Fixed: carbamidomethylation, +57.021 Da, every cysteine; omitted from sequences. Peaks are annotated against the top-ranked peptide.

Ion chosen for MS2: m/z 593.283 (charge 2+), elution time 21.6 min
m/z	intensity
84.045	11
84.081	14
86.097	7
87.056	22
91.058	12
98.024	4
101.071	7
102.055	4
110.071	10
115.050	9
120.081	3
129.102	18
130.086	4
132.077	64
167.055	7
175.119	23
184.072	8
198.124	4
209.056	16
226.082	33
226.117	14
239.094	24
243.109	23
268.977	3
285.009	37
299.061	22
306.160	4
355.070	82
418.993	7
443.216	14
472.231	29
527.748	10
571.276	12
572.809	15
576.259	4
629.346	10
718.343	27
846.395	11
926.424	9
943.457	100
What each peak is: {"175.119": "y1", "306.160": "y2", "443.216": "y3", "571.276": "y4", "718.343": "y5", "846.395": "y6", "943.457": "y7", "472.231": "y7++", "243.109": "b2", "926.424": "y7-NH3", "527.748": "y8-NH3++", "226.082": "b2-NH3", "87.056": "a1", "198.124": "QP-CO internal", "226.117": "QP internal", "84.045": "imm(Q-NH3)", "101.071": "imm(Q)", "110.071": "imm(H)", "120.081": "imm(F)"}
Putative peptide: NQPQFQHMR (confidence 99%)
Modifications: none
Formula: C50H76N18O14S
Theoretical neutral mass: 1184.5509 Da
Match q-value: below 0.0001
Measured neutral mass: 1184.551 Da
Order not fixed by the main ion series: N1-Q2

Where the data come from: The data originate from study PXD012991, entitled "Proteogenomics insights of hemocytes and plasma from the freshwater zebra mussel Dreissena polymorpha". Species: Dreissena polymorpha. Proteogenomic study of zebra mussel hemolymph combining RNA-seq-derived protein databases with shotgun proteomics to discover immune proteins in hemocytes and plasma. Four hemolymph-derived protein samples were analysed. The proteins underwent trypsin digestion. The experiment used Q Exactive as its mass spectrometer.